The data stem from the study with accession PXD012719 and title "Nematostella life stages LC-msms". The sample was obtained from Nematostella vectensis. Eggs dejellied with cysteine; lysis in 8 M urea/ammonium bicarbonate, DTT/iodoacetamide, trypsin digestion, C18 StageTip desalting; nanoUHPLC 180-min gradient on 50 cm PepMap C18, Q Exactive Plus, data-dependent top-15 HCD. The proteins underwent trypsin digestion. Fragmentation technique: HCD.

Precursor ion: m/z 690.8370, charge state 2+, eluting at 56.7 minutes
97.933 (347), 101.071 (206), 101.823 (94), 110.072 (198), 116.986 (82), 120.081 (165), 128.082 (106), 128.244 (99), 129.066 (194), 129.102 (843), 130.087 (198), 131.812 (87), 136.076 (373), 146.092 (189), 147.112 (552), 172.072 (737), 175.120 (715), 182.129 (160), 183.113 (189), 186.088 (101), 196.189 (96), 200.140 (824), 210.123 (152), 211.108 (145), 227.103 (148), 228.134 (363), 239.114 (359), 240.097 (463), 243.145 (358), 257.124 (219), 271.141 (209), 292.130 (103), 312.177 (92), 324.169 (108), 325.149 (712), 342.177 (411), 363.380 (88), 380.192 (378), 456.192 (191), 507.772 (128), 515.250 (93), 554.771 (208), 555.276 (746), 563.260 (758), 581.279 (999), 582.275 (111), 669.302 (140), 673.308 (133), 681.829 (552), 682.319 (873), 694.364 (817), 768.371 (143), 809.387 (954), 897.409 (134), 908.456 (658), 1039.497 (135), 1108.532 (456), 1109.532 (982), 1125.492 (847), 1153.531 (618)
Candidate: QVNMVDLPGHDR [0.99]
Modifications: none
Elemental formula: C57H93N19O19S
Theoretical neutral mass: 1379.6616 Da
Error: -1.5 ppm
Explained intensity: 45%
Bond coverage: 7 of 11
Protein match: ADP-ribosylation factor-related protein 1 (NEMVEDRAFT_v1g79420, A7REZ8)
Precursor neutral mass: 1379.659 Da
What each peak is: 175.12 (y1+), 581.28 (y5+), 694.36 (y6+), 809.39 (y7+), 908.46 (y8+), 1039.50 (y9+), 1153.53 (y10+), 228.13 (b2+), 342.18 (b3+), 210.12 (b2-H2O+), 211.11 (b2-NH3+), 324.17 (b3-H2O+), 325.15 (b3-NH3+), 456.19 (b4-NH3+), 669.30 (b6-H2O+), 101.07 (a1+), 200.14 (a2+), 681.83 (prec-H2O++), 682.32 (prec-NH3++), 110.07 (H immonium)